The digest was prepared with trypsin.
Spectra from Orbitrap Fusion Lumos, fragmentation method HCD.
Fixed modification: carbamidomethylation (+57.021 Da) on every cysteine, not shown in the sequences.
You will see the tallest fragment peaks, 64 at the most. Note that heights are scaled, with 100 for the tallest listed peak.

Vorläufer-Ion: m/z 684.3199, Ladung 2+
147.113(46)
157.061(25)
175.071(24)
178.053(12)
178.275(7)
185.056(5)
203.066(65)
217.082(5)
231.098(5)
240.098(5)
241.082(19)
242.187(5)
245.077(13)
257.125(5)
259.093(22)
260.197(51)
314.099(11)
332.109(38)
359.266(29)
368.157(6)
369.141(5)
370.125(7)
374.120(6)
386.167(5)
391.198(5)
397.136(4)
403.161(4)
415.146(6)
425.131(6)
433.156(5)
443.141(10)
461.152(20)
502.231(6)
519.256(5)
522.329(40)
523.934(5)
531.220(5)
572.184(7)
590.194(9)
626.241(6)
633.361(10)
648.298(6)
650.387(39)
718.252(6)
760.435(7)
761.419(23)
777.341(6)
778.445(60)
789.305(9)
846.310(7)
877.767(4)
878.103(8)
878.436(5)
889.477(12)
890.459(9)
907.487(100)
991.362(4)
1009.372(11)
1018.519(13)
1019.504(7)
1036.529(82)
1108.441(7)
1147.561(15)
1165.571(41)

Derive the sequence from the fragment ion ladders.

The precursor at m/z 684.3199, charge 2+, has a neutral mass of 1366.625 Da.

y ions read from the C-terminal end; the starting point is water plus a proton (19.018):
y1 147.113: +128.095 = K
y2 260.197: +113.084 = L/I
y3 359.266: +99.069 = V
y4 522.329: +163.063 = Y
y5 650.387: +128.058 = Q
y6 778.445: +128.058 = Q
y7 907.487: +129.042 = E
y8 1036.529: +129.042 = E
y9 1165.571: +129.042 = E
Last y ion to MH+: 202.06 = possibly A + M, or D + S (order not shown)

b series, N-terminal residue first, counted from a proton (1.007):
b2 203.066: +202.059 = possibly A + M, or D + S (order not shown)
b3 332.109: +129.043 = E
b4 461.152: +129.043 = E
b5 590.194: +129.042 = E
b6 718.252: +128.058 = Q
b7 846.310: +128.058 = Q
b8 1009.372: +163.062 = Y
b9 1108.441: +99.069 = V
Last b ion to MH+ minus water: 241.18 = possibly K + L/I (order not shown)

Putting the steps together: <202.059>EEEQQYVLK. This is not a full sequence. Mass does not tell L from I, so L stands for either.

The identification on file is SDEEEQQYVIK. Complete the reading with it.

SD accounts for the 202.059 gap (calc. 202.059).
Total: 1366.625 Da calculated, 1366.625 Da from the precursor.

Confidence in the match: 99%
Peak labels:
| m/z | ion |
|---|---|
| 147.113 | y1 |
| 260.197 | y2 |
| 359.266 | y3 |
| 522.329 | y4 |
| 650.387 | y5 |
| 778.445 | y6 |
| 907.487 | y7 |
| 1036.529 | y8 |
| 1165.571 | y9 |
| 203.066 | b2 |
| 332.109 | b3 |
| 461.152 | b4 |
| 590.194 | b5 |
| 718.252 | b6 |
| 846.310 | b7 |
| 1009.372 | b8 |
| 1108.441 | b9 |
| 242.187 | y2-H2O |
| 633.361 | y5-NH3 |
| 761.419 | y6-NH3 |
| 889.477 | y7-H2O |
| 890.459 | y7-NH3 |
| 1018.519 | y8-H2O |
| 1019.504 | y8-NH3 |
| 1147.561 | y9-H2O |
| 185.056 | b2-H2O |
| 314.099 | b3-H2O |
| 443.141 | b4-H2O |
| 572.184 | b5-H2O |
| 991.362 | b8-H2O |
| 175.071 | a2 |
| 433.156 | a4 |
| 217.082 | int DE-CO |
| 231.098 | int EE-CO |
| 241.082 | int EE-H2O |
| 245.077 | int DE |
| 257.125 | int QQ |
| 259.093 | int EE |
| 368.157 | int EQQ-H2O |
| 374.120 | int DEE |
| 386.167 | int EQQ |
| 391.198 | int QYV |
| 519.256 | int QQYV |